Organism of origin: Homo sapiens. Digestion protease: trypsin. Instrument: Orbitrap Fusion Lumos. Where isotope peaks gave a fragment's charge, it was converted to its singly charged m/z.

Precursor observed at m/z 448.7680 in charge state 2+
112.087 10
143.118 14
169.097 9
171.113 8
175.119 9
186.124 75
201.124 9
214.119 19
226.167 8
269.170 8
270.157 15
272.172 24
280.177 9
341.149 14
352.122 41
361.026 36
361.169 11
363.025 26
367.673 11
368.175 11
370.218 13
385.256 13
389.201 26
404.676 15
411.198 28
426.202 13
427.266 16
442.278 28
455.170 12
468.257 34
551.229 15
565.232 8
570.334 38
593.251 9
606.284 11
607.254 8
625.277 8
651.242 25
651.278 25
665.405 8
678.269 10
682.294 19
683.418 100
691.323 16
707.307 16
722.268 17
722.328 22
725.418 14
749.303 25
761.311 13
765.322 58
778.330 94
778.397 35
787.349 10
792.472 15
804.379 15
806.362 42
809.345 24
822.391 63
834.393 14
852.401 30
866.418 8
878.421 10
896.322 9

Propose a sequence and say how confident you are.
- NVLSLTNK(+8) - 0.95

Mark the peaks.
683.418 → y6
186.124 → a2
570.334 → y5
214.119 → b2
370.218 → y3
269.170 → y2
665.405 → y6-H2O

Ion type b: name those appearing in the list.
b2.

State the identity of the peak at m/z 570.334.
The ion observed at m/z 570.334 is y5. It represents the last 5 residues (SLTNK), charge 1+.

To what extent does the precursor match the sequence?
The theoretical m/z is 448.7682, which gives an error of -0.4 ppm.